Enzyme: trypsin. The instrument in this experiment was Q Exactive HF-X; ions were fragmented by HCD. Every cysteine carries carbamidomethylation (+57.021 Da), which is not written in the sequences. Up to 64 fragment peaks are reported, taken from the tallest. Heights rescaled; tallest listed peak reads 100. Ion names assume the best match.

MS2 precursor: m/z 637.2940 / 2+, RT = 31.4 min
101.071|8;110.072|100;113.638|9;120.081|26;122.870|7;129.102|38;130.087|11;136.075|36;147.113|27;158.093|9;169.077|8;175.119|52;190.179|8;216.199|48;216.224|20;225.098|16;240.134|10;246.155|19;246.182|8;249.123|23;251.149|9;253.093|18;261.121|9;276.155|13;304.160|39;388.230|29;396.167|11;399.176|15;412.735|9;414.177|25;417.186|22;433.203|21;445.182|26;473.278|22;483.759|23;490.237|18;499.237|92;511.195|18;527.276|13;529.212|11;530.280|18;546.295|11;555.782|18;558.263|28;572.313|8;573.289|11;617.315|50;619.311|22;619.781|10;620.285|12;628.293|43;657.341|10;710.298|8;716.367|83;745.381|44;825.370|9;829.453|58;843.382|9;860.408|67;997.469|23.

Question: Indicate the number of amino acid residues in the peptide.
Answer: Peptide length = 10 residues.

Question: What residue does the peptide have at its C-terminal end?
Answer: Residue: arginine (R).

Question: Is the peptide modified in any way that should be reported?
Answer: Negative.

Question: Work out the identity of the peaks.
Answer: 175.119 y1 | 304.160 y2 | 433.203 y3 | 546.295 y4 | 617.315 y5 | 745.381 y6 | 860.408 y7 | 997.469 y8 | 499.237 y8^2 | 414.177 b3 | 158.093 y1-NH3 | 843.382 y7-NH3 | 490.237 y8-H2O^2 | 396.167 b3-H2O | 511.195 b4-H2O | 710.298 b6-H2O | 249.123 a2 | 628.293 precursor-H2O^2 | 225.098 internal HD-CO | 253.093 internal HD | 101.071 Imm-Q | 110.072 Imm-H | 120.081 Imm-F

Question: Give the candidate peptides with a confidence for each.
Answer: EFHDQAIEER 0.99

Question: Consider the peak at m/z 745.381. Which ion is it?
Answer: The signal at m/z 745.381 corresponds to y6, namely the last 6 residues (QAIEER), charge 1+.

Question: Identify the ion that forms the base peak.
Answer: The ion observed at m/z 110.072 is Imm-H. It represents the immonium ion of histidine.